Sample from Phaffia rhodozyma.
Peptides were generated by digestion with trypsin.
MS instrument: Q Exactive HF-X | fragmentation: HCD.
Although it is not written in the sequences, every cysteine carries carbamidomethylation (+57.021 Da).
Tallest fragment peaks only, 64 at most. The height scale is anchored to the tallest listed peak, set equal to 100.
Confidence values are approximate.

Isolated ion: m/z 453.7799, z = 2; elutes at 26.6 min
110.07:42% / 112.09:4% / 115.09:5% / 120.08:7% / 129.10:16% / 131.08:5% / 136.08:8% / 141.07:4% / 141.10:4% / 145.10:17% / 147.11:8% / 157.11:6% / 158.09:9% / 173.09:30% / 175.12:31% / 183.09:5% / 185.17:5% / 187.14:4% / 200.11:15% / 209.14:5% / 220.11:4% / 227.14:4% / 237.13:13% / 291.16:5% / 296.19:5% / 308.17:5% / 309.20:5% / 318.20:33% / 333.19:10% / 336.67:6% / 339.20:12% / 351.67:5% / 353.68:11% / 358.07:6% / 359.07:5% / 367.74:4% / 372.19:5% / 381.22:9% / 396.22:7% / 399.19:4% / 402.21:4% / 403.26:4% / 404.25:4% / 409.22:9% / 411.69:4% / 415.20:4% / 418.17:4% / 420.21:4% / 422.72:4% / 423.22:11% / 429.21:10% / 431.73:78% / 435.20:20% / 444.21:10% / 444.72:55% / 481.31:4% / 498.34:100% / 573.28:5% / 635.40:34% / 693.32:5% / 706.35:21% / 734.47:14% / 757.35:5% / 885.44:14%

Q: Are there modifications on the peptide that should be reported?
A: The answer is no.

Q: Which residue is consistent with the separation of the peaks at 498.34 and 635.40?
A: The difference is 137.06, which corresponds to histidine (H), residue mass 137.06.

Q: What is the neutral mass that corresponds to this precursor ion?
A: Multiplying (m/z − 1.00728) by 2 gives a neutral mass of 905.545 Da.

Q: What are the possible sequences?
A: TAVHPLLR
Confidence in the match: 98%

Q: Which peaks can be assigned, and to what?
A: y4 (498.34) | Imm-H (110.07) | y5 (635.40) | y5^2+ (318.20) | y1 (175.12) | b2 (173.09) | a2 (145.10) | y6 (734.47) | internal VH (237.13) | b4 (409.22) | a4 (381.22) | y1-17 (158.09) | y1-18 (157.11) | internal AVH (308.17) | internal VH-28 (209.14) | Imm-R-17 (112.09) | y4-17 (481.31) | y6^2+ (367.74) | y7^2+ (403.26)

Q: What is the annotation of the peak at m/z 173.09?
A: m/z 173.09 represents b2, namely the first 2 residues (TA), charge 1+.

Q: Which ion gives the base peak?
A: That peak, m/z 498.34, is y4: the last 4 residues (PLLR), charge 1+.

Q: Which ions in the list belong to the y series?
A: y1, y4, y5, y6 and y7.